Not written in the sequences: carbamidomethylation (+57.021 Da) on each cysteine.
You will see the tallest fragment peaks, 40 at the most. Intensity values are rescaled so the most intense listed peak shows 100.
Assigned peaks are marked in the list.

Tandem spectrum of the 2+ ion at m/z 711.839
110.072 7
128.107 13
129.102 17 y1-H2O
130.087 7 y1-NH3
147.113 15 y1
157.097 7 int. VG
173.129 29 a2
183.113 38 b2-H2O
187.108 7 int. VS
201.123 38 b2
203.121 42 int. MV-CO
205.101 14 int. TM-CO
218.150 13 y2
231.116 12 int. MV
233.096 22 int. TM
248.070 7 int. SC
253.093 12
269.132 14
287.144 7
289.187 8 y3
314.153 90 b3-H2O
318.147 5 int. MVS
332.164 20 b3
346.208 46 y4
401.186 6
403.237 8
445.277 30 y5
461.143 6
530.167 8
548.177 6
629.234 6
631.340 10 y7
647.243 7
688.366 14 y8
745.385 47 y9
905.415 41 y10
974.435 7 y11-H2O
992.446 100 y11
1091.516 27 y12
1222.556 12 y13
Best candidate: VTMVSCGGGEVGAAK
Certainty: 0.99
Also possible: none in contention
Modified residues: only the fixed ones
Formula: C57H99N17O21S2
Calculated mass: 1421.6643 Da
Cleavages seen: 12 of 14
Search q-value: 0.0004
Neutral mass: 1421.663 Da
Order taken from the database: V1-T2, G9-E10

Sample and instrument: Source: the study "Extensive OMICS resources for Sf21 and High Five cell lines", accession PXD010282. Species in the dataset: Spodoptera frugiperda and Trichoplusia ni. Experimental condition: strain: Sf21; material: cells; extract: tryptic peptides, high pH reversed-phase prefractionated; method: MaxQuant Andromeda peak list, HCD FTMS. Digestion enzyme: trypsin. The software merged each recognised isotope cluster into one peak at charge 1.